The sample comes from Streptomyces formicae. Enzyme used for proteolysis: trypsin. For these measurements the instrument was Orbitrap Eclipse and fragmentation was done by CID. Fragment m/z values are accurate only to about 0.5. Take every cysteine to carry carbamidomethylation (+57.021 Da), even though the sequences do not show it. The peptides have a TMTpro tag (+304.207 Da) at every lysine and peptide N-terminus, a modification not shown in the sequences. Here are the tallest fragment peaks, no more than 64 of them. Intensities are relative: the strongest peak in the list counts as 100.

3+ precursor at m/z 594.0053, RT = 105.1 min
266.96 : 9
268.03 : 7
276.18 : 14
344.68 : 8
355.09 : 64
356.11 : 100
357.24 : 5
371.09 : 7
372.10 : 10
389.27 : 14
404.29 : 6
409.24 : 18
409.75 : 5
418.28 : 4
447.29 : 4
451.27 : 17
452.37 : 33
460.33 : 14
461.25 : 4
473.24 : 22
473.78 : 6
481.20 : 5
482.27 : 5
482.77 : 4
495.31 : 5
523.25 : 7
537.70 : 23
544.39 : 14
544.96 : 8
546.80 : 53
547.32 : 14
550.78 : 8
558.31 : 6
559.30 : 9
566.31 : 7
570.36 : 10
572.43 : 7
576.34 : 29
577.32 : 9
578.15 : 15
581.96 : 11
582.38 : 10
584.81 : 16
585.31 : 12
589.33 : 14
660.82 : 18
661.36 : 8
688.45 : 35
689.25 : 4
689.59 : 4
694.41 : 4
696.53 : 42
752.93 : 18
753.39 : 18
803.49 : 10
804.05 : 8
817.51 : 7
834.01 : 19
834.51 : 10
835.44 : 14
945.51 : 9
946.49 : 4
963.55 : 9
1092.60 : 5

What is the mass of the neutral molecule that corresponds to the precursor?
1778.994 Da, obtained as 3 × (m/z − 1.00728).

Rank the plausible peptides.
VGQVEQFVEALTR (0.99)

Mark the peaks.
276.18: y2
344.68: y6++
389.27: y3
404.29: b1
409.24: y7-H2O++ or b5++
418.28: y7++
460.33: y4
473.24: b6++ or y8-H2O++
546.80: y9++ or b7++
589.33: y5 or b3
661.36: b9++
688.45: y6 or b4
696.53: b10++
753.39: b11++
803.49: b12++
817.51: b5
835.44: y7
945.51: b6
963.55: y8

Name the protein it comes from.
Putative two-component system response regulator (KY5_2981c, A0A291Q8G9), residues 102 to 114.